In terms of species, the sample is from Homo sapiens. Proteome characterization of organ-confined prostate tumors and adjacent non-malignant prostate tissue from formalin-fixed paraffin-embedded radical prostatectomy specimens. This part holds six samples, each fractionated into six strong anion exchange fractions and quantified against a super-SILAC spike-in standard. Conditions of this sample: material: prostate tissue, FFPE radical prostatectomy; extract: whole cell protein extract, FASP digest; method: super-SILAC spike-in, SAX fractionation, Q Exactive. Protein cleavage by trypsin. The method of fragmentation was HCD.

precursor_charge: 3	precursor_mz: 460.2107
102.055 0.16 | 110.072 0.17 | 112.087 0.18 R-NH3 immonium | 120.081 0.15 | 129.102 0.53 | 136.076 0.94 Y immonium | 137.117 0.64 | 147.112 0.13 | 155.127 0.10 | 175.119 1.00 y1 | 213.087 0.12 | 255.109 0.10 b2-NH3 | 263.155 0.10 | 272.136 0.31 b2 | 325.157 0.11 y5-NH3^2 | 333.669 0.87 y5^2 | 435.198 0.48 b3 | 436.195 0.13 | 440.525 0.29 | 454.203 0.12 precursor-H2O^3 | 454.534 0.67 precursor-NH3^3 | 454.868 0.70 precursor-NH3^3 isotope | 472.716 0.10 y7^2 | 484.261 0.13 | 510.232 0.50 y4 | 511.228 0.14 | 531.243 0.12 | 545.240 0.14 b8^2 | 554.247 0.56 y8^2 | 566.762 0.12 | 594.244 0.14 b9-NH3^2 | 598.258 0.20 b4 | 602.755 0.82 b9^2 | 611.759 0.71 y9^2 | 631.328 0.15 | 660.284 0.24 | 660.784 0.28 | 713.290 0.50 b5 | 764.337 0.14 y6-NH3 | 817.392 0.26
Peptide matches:
1. RDYYDRGYDR	99%
Precursor error: +3.0 ppm
Bond coverage: 8 of 9
Protein: Transformer-2 protein homolog beta (TRA2B, P62995)
Location: 219-228
Taxon: Homo sapiens
Observed mass: 1377.610 Da